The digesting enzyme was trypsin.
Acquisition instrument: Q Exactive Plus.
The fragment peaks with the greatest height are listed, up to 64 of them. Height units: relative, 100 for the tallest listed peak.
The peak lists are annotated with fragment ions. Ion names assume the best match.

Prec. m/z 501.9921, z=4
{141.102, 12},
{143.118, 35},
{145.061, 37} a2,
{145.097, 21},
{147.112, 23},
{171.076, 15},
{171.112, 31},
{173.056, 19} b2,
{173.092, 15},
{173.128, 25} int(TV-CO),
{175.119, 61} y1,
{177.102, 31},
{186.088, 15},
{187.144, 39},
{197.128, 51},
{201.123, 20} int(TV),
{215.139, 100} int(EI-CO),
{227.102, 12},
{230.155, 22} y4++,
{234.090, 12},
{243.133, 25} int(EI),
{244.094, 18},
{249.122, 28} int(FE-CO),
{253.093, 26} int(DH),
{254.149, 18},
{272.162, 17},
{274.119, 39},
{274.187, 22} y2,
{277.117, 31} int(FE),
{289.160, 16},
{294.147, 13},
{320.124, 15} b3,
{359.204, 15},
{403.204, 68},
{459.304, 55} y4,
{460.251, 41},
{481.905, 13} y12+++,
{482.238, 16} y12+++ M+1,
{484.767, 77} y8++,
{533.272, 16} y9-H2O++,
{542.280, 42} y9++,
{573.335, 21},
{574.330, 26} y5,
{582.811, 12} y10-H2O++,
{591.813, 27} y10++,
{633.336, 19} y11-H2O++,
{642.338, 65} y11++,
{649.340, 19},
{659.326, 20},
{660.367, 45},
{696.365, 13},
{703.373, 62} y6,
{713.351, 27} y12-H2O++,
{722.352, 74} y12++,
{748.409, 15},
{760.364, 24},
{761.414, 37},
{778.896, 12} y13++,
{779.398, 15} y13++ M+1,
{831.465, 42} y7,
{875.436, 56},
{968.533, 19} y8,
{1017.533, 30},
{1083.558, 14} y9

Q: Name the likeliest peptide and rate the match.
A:
1. DGFEIC(cam)TVDHKEDGKVR	99%

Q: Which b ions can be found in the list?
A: b2 and b3.

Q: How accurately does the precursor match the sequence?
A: m/z calculated: 501.9915. Resulting error: +1.1 ppm.